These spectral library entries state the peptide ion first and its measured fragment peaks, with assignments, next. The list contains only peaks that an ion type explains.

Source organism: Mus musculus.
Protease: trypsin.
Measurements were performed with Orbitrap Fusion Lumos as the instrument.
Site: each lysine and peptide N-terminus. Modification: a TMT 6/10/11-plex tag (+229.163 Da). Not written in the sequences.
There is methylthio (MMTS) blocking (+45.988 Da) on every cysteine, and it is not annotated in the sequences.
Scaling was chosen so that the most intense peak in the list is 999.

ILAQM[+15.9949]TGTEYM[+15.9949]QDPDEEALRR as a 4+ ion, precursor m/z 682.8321
(101.071, 56) <imm. Q>,
(136.076, 45) <imm. Y>,
(159.076, 21) <TG internal>,
(175.119, 114) <y1>,
(200.103, 24) <AQ internal>,
(213.087, 29) <DP internal>,
(230.170, 70) <cleaved tag>,
(249.090, 26) <M[+15.9949]T internal>,
(276.101, 29) <QM[+15.9949] internal>,
(311.106, 26) <YM[+15.9949] internal>,
(315.259, 44) <a1>,
(343.254, 169) <b1>,
(378.212, 21) <y6-H2O++>,
(387.217, 180) <y6++>,
(391.128, 31) <M[+15.9949]QD internal>,
(428.343, 28) <a2>,
(456.338, 438) <b2>,
(484.744, 37) <y8-NH3++>,
(493.257, 999) <y8++>,
(499.381, 28) <a3>,
(515.341, 37) <y4>,
(527.375, 626) <b3>,
(550.770, 41) <y9++>,
(554.192, 35) <YM[+15.9949]QD internal>,
(605.795, 23) <y10-H2O++>,
(606.288, 63) <y10-NH3++>,
(614.799, 67) <y10++>,
(627.356, 21) <y5-NH3>,
(627.439, 73) <a4>,
(644.378, 57) <y5>,
(655.434, 662) <b4>,
(656.318, 107) <y11-CH4SO++>,
(688.317, 92) <y11++>,
(737.850, 171) <y12-CH4SO++>,
(738.471, 39) <b5-CH4SO>,
(756.402, 26) <y6-NH3>,
(769.849, 128) <y12++>,
(773.427, 113) <y6>,
(802.371, 69) <y13-CH4SO++>,
(802.469, 77) <b5>,
(834.370, 82) <y13++>,
(852.894, 87) <y14-CH4SO++>,
(871.426, 21) <y7-NH3>,
(881.406, 141) <y15-CH4SO++>,
(884.894, 72) <y14++>,
(903.516, 24) <b6>,
(904.399, 43) <y15-H2O++>,
(904.901, 52) <y15-H2O++ iso1>,
(913.405, 109) <y15++>,
(931.929, 126) <y16-CH4SO++>,
(954.923, 41) <y16-H2O++>,
(963.928, 89) <y16++>,
(967.496, 38) <y8-H2O>,
(968.481, 115) <y8-NH3>,
(985.505, 324) <y8>,
(1083.508, 22) <y9-NH3>
Match probability: 99%

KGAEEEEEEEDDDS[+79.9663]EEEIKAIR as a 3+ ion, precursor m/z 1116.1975
(102.055, 74) <imm. E>,
(175.119, 468) <y1>,
(230.170, 999) <cleaved tag>,
(358.752, 88) <y4++>,
(359.239, 116) <y3>,
(415.294, 136) <y5++>,
(422.768, 116) <b4++>,
(479.816, 174) <y6++>,
(487.289, 128) <b5++>,
(544.337, 144) <y7++>,
(551.811, 238) <b6++>,
(587.427, 283) <b1>,
(608.857, 161) <y8++>,
(616.332, 194) <b7++>,
(616.833, 208) <b7++ iso1>,
(643.369, 423) <y9-H3PO4++>,
(680.853, 294) <b8++>,
(700.882, 613) <y10-H3PO4++>,
(716.498, 193) <y4>,
(745.373, 117) <b9++>,
(745.875, 197) <b9++ iso1>,
(758.396, 364) <y11-H3PO4++>,
(809.897, 81) <b10++>,
(810.397, 113) <b10++ iso1>,
(815.911, 132) <y12-H3PO4++>,
(844.527, 210) <b4>,
(924.921, 146) <b12++>,
(944.950, 130) <y14-H3PO4++>,
(973.575, 138) <b5>,
(1083.534, 602) <prec-H3PO4+++>,
(1400.749, 107) <y10-H3PO4>,
(1537.731, 127) <b21-H3PO4++>
Match probability: 99%